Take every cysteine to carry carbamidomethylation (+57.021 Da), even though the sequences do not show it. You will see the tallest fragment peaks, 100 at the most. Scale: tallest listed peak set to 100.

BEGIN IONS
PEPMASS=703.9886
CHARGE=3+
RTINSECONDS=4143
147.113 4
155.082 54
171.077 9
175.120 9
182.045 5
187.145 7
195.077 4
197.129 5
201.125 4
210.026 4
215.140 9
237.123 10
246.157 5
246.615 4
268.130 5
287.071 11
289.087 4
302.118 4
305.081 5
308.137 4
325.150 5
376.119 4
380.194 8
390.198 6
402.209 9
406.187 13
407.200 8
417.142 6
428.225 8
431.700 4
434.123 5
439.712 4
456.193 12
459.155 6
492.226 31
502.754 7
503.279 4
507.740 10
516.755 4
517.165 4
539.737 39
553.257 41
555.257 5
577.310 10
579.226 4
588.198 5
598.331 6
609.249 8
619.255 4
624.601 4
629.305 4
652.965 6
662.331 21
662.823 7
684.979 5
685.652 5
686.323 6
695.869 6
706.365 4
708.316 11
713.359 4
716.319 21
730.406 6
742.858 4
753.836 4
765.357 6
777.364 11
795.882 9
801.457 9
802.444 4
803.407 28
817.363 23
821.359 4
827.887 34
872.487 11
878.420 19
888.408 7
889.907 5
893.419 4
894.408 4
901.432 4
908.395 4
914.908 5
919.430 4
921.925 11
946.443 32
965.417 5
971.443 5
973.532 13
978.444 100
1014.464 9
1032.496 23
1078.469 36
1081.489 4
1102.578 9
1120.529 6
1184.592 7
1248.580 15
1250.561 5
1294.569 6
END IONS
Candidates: {"GPP[Oxidation]GMP[Oxidation]GHVGLP[Oxidation]GMDGLP[Oxidation]GM[Oxidation]R": "75%"}
Assignments: 175.120 = y1; 492.226 = y4; 246.615 = y4^2+; 662.331 = y6; 777.364 = y7; 908.395 = y8; 965.417 = y9; 1078.469 = y10; 539.737 = y10^2+; 1248.580 = y12; 742.858 = y14^2+; 827.887 = y16^2+; 893.419 = y17^2+; 921.925 = y18^2+; 978.444 = y19^2+; 684.979 = y20^3+; 155.082 = b2; 268.130 = b3; 325.150 = b4; 456.193 = b5; 431.700 = b9^2+; 1032.496 = b11; 516.755 = b11^2+; 428.225 = y4-CH4SO; 598.331 = y6-CH4SO; 713.359 = y7-CH4SO; 1014.464 = y10-CH4SO; 946.443 = y19-CH4SO^2+; 507.740 = b11-H2O^2+; 171.077 = internal-P[Oxidation]G; 302.118 = internal-P[Oxidation]GM; 308.137 = internal-P[Oxidation]GH; 417.142 = internal-P[Oxidation]GMD; 577.310 = internal-P[Oxidation]GHVGL; 609.249 = internal-P[Oxidation]GMP[Oxidation]GH

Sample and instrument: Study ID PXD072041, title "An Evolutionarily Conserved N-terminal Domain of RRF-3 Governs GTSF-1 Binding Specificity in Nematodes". Organisms in this study: Caenorhabditis briggsae and Pristionchus pacificus. Recorded for this sample: material: whole animals (gravid adults); genotype: wild type; treatment: IgG control (rabbit IgG); time: adult; extract: immunoprecipitation. The enzyme used for digestion was trypsin. MS instrument: Q Exactive Plus | fragmentation: HCD.